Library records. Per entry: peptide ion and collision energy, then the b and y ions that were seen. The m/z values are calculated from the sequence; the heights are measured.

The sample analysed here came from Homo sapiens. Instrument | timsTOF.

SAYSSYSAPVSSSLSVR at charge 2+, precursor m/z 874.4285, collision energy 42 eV
735.400:1.00 "y7"|1089.590:0.65 "y11"|409.172:0.48 "b4"|474.303:0.45 "y4"|496.204:0.45 "b5"|659.267:0.44 "b6"
1013.457:0.41 "b10"|834.468:0.40 "y8"|1002.558:0.39 "y10"|817.336:0.34 "b8"|931.521:0.34 "y9"|322.140:0.31 "b3"
746.299:0.22 "b7"|1339.685:0.17 "y13"|914.389:0.16 "b9"|648.367:0.08 "y6"

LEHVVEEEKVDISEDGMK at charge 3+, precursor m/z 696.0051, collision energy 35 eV
450.202:1.00 "y4"|894.387:0.77 "y8"|596.814:0.70 "b10++"|779.360:0.66 "y7"|625.800:0.63 "y11++"|804.377:0.63 "y14++"
754.843:0.61 "y13++"|335.175:0.60 "y3"|853.911:0.58 "y15++"|965.457:0.56 "b8"|922.441:0.54 "y16++"|479.261:0.46 "b4"
904.931:0.34 "b16++"|666.276:0.32 "y6"|836.415:0.28 "b7"|993.456:0.27 "y9"|380.193:0.26 "b3"|707.372:0.22 "b6"
1121.551:0.15 "y10"

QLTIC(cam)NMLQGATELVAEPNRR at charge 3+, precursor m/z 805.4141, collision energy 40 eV
1087.046:1.00 "y19++"|656.852:0.96 "y12++"|720.881:0.72 "y13++"|1036.522:0.58 "y18++"|477.778:0.52 "y8++"|777.423:0.50 "y14++"
899.965:0.45 "y16++"|842.944:0.38 "y15++"|343.198:0.34 "b3"|1143.588:0.32 "y20++"|542.316:0.30 "y4"|979.980:0.21 "y17++"
954.548:0.11 "y8"